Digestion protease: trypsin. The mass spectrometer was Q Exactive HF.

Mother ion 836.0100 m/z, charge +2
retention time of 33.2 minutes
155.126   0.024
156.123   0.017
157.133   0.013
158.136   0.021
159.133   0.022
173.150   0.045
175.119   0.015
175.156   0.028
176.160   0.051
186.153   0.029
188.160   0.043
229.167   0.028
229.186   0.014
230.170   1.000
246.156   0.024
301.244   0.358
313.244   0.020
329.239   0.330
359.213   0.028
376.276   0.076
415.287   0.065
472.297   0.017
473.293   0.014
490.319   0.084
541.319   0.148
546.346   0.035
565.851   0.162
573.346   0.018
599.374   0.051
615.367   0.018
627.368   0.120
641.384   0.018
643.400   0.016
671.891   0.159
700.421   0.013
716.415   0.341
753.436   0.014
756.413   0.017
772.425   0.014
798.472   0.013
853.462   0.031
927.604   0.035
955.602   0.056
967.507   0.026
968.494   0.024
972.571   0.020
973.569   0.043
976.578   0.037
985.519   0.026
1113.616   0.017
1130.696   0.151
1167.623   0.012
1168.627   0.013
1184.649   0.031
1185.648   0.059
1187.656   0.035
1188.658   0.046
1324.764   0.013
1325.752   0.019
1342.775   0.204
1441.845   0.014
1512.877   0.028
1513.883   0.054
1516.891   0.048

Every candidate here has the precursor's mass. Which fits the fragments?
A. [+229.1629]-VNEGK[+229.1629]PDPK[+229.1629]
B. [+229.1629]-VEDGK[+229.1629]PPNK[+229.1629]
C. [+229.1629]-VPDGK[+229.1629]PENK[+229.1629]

Answer: C
Matches (b and y ions) = 4 for A, 5 for B and 10 for C.

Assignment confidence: confident, 99%
Fragment ions: whole tag 230.170, a(1) 301.244, y(4) 716.415, b(1) 329.239, y(8) 1342.775, y(6)²⁺ 565.851, y(8)²⁺ 671.891, y(6) 1130.696, b(3) 541.319, int(PDGK[+229.1629]) 627.368, y(2) 490.319, y(1) 376.276, int(GK[+229.1629]) 415.287, b(5) 955.602, a(5) 927.604, int(PDGK[+229.1629]PE) 853.462, y(8)-NH3 1325.752, int(GK[+229.1629]PE) 641.384, y(2)-NH3 473.293, y(8)-H2O 1324.764